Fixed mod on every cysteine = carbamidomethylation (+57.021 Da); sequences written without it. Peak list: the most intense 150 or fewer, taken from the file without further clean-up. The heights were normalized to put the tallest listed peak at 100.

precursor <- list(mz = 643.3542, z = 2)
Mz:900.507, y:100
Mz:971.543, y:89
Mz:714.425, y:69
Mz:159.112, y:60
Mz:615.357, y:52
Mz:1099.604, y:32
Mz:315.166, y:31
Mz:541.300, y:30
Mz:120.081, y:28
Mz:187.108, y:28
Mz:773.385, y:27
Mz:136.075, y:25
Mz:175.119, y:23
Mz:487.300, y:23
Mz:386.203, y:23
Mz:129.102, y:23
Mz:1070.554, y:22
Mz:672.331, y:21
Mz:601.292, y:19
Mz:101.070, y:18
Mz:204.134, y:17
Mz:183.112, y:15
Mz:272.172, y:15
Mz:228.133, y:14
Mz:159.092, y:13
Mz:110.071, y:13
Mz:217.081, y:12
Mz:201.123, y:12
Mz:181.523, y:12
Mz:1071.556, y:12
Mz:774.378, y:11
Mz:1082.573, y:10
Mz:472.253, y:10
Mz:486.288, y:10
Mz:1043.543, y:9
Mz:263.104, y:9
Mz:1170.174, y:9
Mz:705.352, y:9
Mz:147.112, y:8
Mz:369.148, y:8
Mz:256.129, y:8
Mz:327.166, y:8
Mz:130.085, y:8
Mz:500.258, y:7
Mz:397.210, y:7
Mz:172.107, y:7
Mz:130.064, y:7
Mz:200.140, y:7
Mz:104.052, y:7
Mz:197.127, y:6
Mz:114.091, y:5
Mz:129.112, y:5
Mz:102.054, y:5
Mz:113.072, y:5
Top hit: SVQAWVQAQLR
ID confidence: confident, 99%
Modified residues: none
Formula: C57H92N18O16
Monoisotopic mass: 1284.6939 Da
Matched intensity: 56%
Bonds covered: 7 of 10
Taxon: Toxoplasma gondii
Precursor neutral mass: 1284.694 Da
Matched peaks:
175.119  y1
487.300  y4
615.357  y5
714.425  y6
900.507  y7
971.543  y8
1099.604  y9
187.108  b2
315.166  b3
386.203  b4
1082.573  y9-NH3
159.112  a2
200.140  internal VQ-CO
228.133  internal VQ
101.070  immonium Q
159.092  immonium W

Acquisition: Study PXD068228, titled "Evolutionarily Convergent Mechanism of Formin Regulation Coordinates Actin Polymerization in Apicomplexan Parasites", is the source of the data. Sample organism: Toxoplasma gondii ME49. Conditions of this sample: strain: ME49; extract: in-gel tryptic digest. For digestion, trypsin was used. Mass spectrometer used: Orbitrap Eclipse.